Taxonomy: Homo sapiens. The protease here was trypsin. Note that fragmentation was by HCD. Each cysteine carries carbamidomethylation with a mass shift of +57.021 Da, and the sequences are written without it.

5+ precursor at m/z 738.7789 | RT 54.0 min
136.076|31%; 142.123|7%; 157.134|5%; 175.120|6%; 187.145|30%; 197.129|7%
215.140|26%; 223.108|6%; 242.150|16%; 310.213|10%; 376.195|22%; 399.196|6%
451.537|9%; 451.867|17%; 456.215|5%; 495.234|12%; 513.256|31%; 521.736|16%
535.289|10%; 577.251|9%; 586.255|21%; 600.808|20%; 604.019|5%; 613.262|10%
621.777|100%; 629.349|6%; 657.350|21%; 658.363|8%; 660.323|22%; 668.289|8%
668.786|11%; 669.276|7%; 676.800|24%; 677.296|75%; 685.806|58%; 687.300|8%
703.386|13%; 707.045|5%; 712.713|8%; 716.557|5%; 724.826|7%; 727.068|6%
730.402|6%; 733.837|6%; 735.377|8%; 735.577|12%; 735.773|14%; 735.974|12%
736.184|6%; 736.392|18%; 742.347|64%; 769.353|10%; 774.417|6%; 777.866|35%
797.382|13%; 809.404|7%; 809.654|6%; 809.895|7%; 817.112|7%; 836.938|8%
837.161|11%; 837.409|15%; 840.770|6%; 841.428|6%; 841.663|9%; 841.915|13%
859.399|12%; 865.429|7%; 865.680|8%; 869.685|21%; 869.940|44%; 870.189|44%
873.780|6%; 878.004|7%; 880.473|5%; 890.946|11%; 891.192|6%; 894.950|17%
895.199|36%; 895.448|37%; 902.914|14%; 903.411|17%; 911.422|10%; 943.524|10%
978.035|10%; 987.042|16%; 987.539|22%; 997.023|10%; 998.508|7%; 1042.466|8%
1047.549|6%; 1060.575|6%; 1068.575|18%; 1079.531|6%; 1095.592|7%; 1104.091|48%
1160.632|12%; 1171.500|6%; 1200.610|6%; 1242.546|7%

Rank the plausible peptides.
#1 ITLQDKQNMVKRVSIMSYALQAEMNHFHSNR: 99%

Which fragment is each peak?
Y immonium = 136.076 | y1 = 175.120 | a2 = 187.145 | b2-H2O = 197.129 | b2 = 215.140 | int LQ = 242.150 | b3-H2O = 310.213 | y3 = 376.195 | y6++ = 399.196 | y7++ = 456.215 | y12+++ = 495.234 | y4 = 513.256 | y8++ = 521.736 | y9-H2O++ = 577.251 | y9++ = 586.255 | y10-NH3++ = 613.262 | y10++ = 621.777 | b16+++ = 629.349 | b17+++ = 658.363 | y5 = 660.323 | y11-H2O++ = 676.800 | y11-NH3++ = 677.296 | y11++ = 685.806 | b18+++ = 712.713 | y12-NH3++ = 733.837 | prec-NH3^5 = 735.377 | prec-NH3^5 iso1 = 735.577 | prec-NH3^5 iso2 = 735.773 | prec-NH3^5 iso3 = 735.974 | b19+++ = 736.392 | y12++ = 742.347 | y13-NH3++ = 769.353 | y13++ = 777.866 | y6 = 797.382 | y14++ = 859.399 | b15++ = 878.004 | y15++ = 902.914 | y15++ iso1 = 903.411 | y7 = 911.422 | b16++ = 943.524 | b17-H2O++ = 978.035 | b17++ = 987.042 | b17++ iso1 = 987.539 | y8 = 1042.466 | b18++ = 1068.575 | b19++ = 1104.091 | b20++ = 1160.632 | y9 = 1171.500 | y10 = 1242.546

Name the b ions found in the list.
b2, b15, b16, b17, b18, b19 and b20.

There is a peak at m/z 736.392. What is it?
It is b19+++ at m/z 736.392: the first 19 residues (ITLQDKQNMVKRVSIMSYA), charge 3+.

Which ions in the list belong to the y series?
y1, y3, y4, y5, y6, y7, y8, y9, y10, y11, y12, y13, y14 and y15.

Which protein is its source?
Sorting nexin-9 (SNX9, Q9Y5X1), residues 529 to 559.